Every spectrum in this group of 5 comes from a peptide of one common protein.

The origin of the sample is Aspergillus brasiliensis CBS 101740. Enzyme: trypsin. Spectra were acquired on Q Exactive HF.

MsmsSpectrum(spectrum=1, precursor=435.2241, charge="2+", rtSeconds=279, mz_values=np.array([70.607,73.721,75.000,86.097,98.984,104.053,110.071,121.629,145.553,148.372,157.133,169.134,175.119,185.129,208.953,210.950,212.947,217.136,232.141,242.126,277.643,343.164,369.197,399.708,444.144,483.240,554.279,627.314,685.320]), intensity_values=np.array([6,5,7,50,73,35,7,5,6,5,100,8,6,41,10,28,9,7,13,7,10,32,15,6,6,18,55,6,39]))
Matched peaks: 157.13 = a2+, 554.28 = y5+, 86.10 = immonium L/I, 185.13 = b2+, 685.32 = y6+, 104.05 = immonium M, 343.16 = y6++, 483.24 = y4+, 369.20 = y3+, 232.14 = y2+, 277.64 = y5++, 242.13 = y4++, 110.07 = immonium H, 175.12 = y1+, 399.71 = y7++
Top candidate: ALMANHGR
Confidence: 0.99

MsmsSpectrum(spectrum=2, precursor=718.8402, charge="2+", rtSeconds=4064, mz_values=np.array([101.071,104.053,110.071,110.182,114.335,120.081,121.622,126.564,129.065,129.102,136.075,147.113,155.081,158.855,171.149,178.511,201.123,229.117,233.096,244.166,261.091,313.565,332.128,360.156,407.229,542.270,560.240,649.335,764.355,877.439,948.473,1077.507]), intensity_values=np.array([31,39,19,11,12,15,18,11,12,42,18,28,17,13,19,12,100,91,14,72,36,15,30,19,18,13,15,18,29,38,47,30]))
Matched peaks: 201.12 = a2+, 229.12 = b2+, 244.17 = y2+, 948.47 = y9+, 129.10 = y1-H2O+, 104.05 = immonium M, 877.44 = y8+, 261.09 = ME internal, 101.07 = GA-CO internal, 1077.51 = y10+, 332.13 = MEA internal, 764.36 = y7+, 147.11 = y1+, 360.16 = b3+, 649.34 = y6+, 136.08 = immonium Y, 407.23 = y3+, 560.24 = b5+, 233.10 = ME-CO internal, 129.07 = GA internal
Top candidate: DLMEAIDNGAYPK
Confidence: 0.99

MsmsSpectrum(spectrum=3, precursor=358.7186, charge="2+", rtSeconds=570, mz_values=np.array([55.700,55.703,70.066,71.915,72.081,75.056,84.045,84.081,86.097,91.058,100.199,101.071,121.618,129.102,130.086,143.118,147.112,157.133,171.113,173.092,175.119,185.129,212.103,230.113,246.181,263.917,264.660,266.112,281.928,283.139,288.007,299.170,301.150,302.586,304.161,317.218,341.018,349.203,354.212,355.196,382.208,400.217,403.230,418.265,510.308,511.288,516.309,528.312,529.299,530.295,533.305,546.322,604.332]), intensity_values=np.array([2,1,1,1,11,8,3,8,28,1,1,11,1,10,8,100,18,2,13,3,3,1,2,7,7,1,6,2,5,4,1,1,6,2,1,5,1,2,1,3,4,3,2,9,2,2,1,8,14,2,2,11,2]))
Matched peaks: 143.12 = a2+, 86.10 = immonium L/I, 147.11 = y1+, 529.30 = y5-NH3+, 171.11 = b2+, 101.07 = immonium Q, 546.32 = y5+, 72.08 = immonium V, 129.10 = y1-H2O+, 418.27 = y4+, 84.08 = immonium K-NH3, 528.31 = y5-H2O+, 130.09 = y1-NH3+, 246.18 = y2+, 230.11 = QT internal, 301.15 = QTA internal, 264.66 = y5-H2O++, 317.22 = y3+, 382.21 = b4-H2O+, 283.14 = QTA-H2O internal, 173.09 = TA internal, 84.05 = immonium Q-NH3, 400.22 = b4+, 212.10 = QT-H2O internal, 299.17 = b3+
Top candidate: GIQTAVK
Confidence: 0.99

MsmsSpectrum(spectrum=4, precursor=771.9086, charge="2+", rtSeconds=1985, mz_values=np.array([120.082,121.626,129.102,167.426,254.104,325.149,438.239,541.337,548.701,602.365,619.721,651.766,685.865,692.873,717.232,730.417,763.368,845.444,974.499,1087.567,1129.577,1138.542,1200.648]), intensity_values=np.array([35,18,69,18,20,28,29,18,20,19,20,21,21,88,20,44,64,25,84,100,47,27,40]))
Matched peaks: 1087.57 = y9+, 692.87 = y12++, 974.50 = y8+, 129.10 = y1-H2O+, 730.42 = y6+, 1200.65 = y10+, 438.24 = b5-H2O+, 325.15 = b4-H2O+, 845.44 = y7+, 602.37 = y5+
Top candidate: TGPSLLEDQVAREK
Confidence: 0.99

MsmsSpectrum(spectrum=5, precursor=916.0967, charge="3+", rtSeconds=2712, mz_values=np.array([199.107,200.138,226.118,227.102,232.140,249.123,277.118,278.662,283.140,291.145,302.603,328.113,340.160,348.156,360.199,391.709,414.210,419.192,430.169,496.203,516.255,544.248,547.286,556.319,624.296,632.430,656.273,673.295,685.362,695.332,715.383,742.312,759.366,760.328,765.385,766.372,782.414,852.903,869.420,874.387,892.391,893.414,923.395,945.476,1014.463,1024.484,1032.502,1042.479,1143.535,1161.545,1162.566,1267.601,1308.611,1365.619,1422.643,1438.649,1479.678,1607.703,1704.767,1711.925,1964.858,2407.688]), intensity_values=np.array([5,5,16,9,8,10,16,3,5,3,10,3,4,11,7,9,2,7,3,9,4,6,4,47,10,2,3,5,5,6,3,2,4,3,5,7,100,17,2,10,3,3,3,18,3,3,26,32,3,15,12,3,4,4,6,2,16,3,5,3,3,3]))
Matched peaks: 782.41 = y7+, 556.32 = y5+, 1042.48 = b10+, 1032.50 = y9+, 945.48 = y8+, 852.90 = y16++, 1479.68 = y14+, 226.12 = PQ internal, 277.12 = b2+, 1161.55 = y10+, 348.16 = b3+, 249.12 = a2+, 874.39 = b8+, 227.10 = PE internal, 496.20 = PDDPA internal, 391.71 = y7++, 232.14 = y2+, 360.20 = y3+, 419.19 = b4+, 1422.64 = y13+, 544.25 = PQGGGF internal, 685.36 = y6+, 1704.77 = y16+, 199.11 = PE-CO internal, 283.14 = PQG internal, 765.39 = y7-NH3+, 200.14 = AK internal, 1365.62 = y12+, 1308.61 = y11+, 547.29 = b5+, 340.16 = PQGG internal, 759.37 = b7+, 892.39 = b18-H2O++, 328.11 = PDD internal, 1267.60 = b12+, 1024.48 = b10-H2O+, 278.66 = y5++, 1143.54 = y10-H2O+, 1964.86 = b19+, 1438.65 = b15+
Top candidate: FEAAKPDDPAPQGGGFESYPEPVQGR
Confidence: 0.99

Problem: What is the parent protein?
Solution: Catalase (ASPBRDRAFT_130627, A0A1L9UD77).

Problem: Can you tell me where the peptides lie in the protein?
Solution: TGPSLLEDQVAREK (65-78), DLMEAIDNGAYPK (286-298), FEAAKPDDPAPQGGGFESYPEPVQGR (429-454), ALMANHGR (533-540), GIQTAVK (577-583).

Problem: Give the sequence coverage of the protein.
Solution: Residue count: 68 covered of 748 total (9%).